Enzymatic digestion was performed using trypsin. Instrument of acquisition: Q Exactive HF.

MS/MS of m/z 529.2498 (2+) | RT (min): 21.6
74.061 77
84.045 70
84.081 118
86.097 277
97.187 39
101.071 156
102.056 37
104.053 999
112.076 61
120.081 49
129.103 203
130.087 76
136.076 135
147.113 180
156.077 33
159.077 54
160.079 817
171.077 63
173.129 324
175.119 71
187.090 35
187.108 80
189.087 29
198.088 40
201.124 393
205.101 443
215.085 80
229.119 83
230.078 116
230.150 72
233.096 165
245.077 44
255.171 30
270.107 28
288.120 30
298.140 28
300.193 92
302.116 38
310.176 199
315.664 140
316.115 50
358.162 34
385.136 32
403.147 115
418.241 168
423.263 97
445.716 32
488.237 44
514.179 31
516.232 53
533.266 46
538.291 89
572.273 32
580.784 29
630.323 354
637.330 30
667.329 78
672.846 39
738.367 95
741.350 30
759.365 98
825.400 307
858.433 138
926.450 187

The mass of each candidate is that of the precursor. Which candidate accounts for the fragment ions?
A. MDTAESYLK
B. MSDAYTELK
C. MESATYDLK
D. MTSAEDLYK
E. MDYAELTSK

The answer is D. Matches (b and y ions) = 3 for A, 2 for B, 3 for C, 9 for D and 2 for E.

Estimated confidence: almost certain, 99%
Identified fragments: 147.113 y1+; 310.176 y2+; 423.263 y3+; 538.291 y4+; 667.329 y5+; 738.367 y6+; 825.400 y7+; 926.450 y8+; 233.096 b2+; 129.103 y1-H2O+; 130.087 y1-NH3+; 215.085 b2-H2O+; 302.116 b3-H2O+; 205.101 a2+; 159.077 int SA; 171.077 int TS-H2O; 189.087 int TS; 201.124 int DL-CO; 229.119 int DL; 245.077 int ED; 270.107 int SAE-H2O; 288.120 int SAE; 316.115 int AED; 358.162 int EDL; 403.147 int SAED; 74.061 T immonium; 84.045 E-H2O immonium; 84.081 K-NH3 immonium; 86.097 L/I immonium; 102.056 E immonium; 104.053 M immonium; 136.076 Y immonium